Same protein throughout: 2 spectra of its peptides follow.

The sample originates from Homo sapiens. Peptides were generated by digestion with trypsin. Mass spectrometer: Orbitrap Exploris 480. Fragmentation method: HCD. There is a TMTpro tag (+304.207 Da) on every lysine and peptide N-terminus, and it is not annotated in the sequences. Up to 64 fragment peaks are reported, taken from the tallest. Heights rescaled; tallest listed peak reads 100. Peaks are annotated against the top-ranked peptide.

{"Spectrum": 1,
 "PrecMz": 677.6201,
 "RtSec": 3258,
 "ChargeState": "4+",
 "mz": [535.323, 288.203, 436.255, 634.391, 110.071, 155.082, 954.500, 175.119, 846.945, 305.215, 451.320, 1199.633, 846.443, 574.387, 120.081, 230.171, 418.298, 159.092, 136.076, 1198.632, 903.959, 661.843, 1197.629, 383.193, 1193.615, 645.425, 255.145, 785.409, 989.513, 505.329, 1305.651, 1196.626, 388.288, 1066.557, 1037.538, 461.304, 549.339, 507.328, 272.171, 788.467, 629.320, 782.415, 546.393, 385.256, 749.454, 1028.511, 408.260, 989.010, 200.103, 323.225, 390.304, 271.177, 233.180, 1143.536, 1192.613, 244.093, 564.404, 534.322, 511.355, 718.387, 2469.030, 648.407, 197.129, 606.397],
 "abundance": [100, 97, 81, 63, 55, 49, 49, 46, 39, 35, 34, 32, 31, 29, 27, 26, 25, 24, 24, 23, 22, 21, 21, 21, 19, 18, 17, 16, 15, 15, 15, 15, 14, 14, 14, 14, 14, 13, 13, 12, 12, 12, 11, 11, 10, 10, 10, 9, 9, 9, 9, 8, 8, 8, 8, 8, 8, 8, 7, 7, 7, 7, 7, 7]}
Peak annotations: 175.12 y1, 244.09 int(DGA), 255.15 y2-NH3, 272.17 y2, 305.22 whole tag, 383.19 int(PGLD), 385.26 y3, 408.26 a1, 436.26 b1, 507.33 a2, 535.32 b2, 606.40 a3, 634.39 b3, 661.84 y11 2+, 718.39 y12 2+, 782.42 y13 2+, 788.47 b5, 846.44 y15 2+, 846.95 y15 2+ isotope, 903.96 y16 2+, 954.50 y8, 989.01 y18 2+, 989.51 y18 2+ isotope, 1037.54 y19 2+, 1305.65 y11-NH3
Candidate peptides:
1. MVVPGLDGAQIPRDPSQQELPR - 99%

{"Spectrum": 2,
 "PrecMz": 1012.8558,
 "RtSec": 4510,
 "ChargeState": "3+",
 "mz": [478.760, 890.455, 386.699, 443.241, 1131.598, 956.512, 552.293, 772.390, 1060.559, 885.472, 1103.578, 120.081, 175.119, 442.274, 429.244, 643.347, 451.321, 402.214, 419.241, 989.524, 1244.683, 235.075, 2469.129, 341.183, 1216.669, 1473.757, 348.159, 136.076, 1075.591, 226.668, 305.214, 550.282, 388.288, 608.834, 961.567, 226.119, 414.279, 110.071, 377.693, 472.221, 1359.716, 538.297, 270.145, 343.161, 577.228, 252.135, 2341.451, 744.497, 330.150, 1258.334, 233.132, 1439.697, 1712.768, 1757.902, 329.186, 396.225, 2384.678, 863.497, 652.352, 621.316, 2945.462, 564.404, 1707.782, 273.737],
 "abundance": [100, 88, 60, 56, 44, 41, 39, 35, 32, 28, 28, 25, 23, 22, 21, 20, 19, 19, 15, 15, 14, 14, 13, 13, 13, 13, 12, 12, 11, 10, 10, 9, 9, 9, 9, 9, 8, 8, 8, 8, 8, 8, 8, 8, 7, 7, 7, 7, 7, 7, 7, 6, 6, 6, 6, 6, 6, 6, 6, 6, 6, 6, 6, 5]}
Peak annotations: 110.07 Imm-H, 120.08 Imm-F, 175.12 y1, 235.08 int(SM[Oxidation]), 252.14 int(PAT-H2O), 270.15 int(PAT), 305.21 whole tag, 329.19 b3 2+, 330.15 int(LSM[Oxidation]-H2O), 341.18 int(PATA), 343.16 int(LND), 348.16 int(LSM[Oxidation]), 377.69 b4-H2O 2+, 386.70 b4 2+, 402.21 y3-NH3, 414.28 a1, 419.24 y3, 442.27 b1, 443.24 b5 2+, 472.22 int(PATAM), 478.76 b6 2+, 550.28 y4, 552.29 b7 2+, 608.83 b8 2+, 621.32 y5, 643.35 b9-H2O 2+, 652.35 b9 2+, 772.39 b4, 885.47 b5, 890.46 y8, 956.51 b6, 989.52 y9, 1060.56 y10, 1075.59 a7, 1103.58 b7, 1131.60 y11, 1216.67 b8, 1244.68 y12, 1359.72 y13, 1473.76 y14
Candidate peptides:
1. HSQDLAFLSM[Oxidation]LNDIAAVPATAMPFR - 99%

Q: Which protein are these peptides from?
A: Fatty acid synthase (FASN, P49327).